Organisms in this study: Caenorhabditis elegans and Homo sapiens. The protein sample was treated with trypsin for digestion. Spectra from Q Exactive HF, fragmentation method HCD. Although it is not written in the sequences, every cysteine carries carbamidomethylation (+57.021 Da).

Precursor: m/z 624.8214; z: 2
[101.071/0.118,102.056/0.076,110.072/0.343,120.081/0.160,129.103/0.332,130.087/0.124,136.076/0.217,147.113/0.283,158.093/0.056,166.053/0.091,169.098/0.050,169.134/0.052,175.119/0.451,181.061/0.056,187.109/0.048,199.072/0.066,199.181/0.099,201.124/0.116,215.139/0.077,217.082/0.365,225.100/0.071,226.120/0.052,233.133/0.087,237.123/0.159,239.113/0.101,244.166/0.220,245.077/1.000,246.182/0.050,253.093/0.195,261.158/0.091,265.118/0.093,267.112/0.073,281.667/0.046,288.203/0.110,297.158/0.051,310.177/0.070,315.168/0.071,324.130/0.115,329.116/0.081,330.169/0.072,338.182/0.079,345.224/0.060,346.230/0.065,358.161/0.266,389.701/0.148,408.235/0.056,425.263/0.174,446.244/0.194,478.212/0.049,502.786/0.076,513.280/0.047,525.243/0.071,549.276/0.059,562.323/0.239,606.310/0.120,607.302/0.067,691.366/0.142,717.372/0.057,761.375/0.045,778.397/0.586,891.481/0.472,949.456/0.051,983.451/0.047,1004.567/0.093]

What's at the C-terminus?
R = arginine.

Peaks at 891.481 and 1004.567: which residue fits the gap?
Peak-to-peak difference 113.086; matches leucine or isoleucine (L/I), residue mass 113.084.

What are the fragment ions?
102.056 imm(E), 110.072 imm(H), 158.093 y1-NH3, 175.119 y1, 201.124 internal LS, 217.082 a2, 245.077 b2, 288.203 y2, 330.169 a3, 358.161 b3, 389.701 y6^2+, 408.235 y3-NH3, 425.263 y3, 446.244 y7^2+, 502.786 y8^2+, 562.323 y4, 691.366 y5, 761.375 y6-NH3, 778.397 y6, 891.481 y7, 1004.567 y8

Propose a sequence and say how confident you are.
DEILSEHHIR 99%

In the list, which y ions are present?
y1, y2, y3, y4, y5, y6, y7 and y8.

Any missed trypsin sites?
Zero missed sites.

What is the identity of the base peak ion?
The identity of the m/z 245.077 peak is b2: the first 2 residues (DE), charge 1+.

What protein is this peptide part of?
Fatty acid-binding protein homolog 4 (lbp-4, Q23092, Caenorhabditis elegans), residues 94 to 103.